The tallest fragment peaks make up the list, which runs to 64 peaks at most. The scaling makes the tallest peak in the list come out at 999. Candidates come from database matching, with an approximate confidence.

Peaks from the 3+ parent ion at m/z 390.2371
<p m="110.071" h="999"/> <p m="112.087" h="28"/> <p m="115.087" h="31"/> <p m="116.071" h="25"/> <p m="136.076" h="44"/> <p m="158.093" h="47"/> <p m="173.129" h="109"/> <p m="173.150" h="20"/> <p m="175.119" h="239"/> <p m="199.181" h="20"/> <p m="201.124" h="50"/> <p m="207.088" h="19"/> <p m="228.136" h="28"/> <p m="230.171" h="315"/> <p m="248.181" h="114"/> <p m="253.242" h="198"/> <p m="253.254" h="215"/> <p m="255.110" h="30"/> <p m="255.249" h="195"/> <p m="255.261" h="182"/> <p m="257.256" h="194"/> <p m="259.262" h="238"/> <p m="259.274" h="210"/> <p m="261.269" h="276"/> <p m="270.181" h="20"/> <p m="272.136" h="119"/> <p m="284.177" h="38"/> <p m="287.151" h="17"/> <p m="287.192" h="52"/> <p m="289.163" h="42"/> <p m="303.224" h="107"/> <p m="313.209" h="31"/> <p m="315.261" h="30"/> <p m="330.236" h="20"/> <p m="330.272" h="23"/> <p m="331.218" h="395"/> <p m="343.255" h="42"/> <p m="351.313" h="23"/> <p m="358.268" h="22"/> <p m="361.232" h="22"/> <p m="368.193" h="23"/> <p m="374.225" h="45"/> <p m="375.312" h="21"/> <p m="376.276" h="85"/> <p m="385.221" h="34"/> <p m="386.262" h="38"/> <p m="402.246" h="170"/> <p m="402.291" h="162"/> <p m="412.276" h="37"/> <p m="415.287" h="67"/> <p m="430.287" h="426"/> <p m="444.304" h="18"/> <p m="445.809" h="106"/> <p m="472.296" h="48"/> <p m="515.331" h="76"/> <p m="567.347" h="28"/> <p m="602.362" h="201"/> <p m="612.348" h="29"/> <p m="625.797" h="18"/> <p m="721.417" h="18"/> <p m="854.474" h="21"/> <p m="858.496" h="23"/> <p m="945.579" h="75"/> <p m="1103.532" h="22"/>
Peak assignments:
y1 +R 175.119
y2 +N 289.163
y3 +I 402.246
y4 +I 515.331
y5 +S 602.362
b1 +[TMT6plex]-T 331.218
b2 +V 430.287
b3 +H 567.347
b3^2 284.177
y1-NH3 158.093
y2-NH3 272.136
y3-NH3 385.221
y6-H2O 721.417
b2-H2O 412.276
a1 303.224
a2 402.291
internal-SI-CO 173.129
internal-SI 201.124
internal-IN 228.136
imm. H 110.071
imm. R-NH3 112.087
cleaved tag 230.171
Proposed peptide: [TMT6plex]-TVHSIINR - confident, 98%
Chemical formula: C48[13C]4H90N15[15N]O14
Calculated monoisotopic mass: 1167.6927 Da
Mass error: -2.8 ppm
Intensity explained: 55%
Neutral mass: 1167.689 Da
Stretches of unproven order: none

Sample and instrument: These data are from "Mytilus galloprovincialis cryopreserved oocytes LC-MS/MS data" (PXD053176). The sample originates from Mytilus galloprovincialis. Experimental condition: material: oocytes; multiplexed conditions: seawater control, DMSO 1.5 M, ethylene glycol 1.5 M, each cryoprotectant with flash freezing or monitored slow freezing; fraction: 6. The digest was prepared with trypsin. The experiment used LTQ Orbitrap Elite as its mass spectrometer.